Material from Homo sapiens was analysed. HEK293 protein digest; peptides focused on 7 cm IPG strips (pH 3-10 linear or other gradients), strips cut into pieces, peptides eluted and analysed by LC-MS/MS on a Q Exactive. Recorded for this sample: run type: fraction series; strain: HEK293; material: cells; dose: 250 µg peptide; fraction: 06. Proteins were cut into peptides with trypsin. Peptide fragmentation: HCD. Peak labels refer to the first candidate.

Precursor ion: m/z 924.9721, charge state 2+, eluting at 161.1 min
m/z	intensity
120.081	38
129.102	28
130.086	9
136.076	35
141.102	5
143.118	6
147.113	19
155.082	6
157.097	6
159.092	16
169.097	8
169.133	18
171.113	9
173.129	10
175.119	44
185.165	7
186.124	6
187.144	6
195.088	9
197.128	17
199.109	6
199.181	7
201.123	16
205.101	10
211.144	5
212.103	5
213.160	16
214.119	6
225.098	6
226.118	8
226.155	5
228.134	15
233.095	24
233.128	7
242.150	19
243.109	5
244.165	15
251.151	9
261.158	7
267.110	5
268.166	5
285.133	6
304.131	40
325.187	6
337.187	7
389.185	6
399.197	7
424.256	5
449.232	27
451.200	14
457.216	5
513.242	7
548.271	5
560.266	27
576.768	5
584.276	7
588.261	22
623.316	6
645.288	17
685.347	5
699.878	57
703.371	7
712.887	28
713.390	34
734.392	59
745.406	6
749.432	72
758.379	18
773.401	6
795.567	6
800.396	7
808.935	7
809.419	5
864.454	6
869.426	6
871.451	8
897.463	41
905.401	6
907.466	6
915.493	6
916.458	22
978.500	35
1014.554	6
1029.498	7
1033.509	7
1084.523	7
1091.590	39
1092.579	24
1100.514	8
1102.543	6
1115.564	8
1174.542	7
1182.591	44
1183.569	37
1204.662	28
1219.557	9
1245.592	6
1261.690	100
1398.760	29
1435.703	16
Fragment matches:
175.119 y1
749.432 y7
864.454 y8
978.500 y9
1091.590 y10
1204.662 y11
1261.690 y12
1398.760 y13
699.878 y13^2
773.401 y14^2
808.935 y15^2
233.095 b2
304.131 b3
451.200 b4
588.261 b5
645.288 b6
758.379 b7
871.451 b8
1100.514 b10
205.101 a2
560.266 a5
916.458 p-NH3^2
129.102 internal-VG-CO
143.118 internal-GL-CO
157.097 internal-VG
171.113 internal-GL
173.129 internal-TV-CO
195.088 internal-HG
201.123 internal-TV
228.134 internal-LN
261.158 internal-IF
285.133 internal-FH
120.081 imm(F)
Rank 1: TMAFHGLLNDGTVGIFR - 0.99
Elemental formula: C83H129N23O23S
Intensity explained: 50%
Species: Homo sapiens
Residues the ladder does not order: T1-M2, G11-F16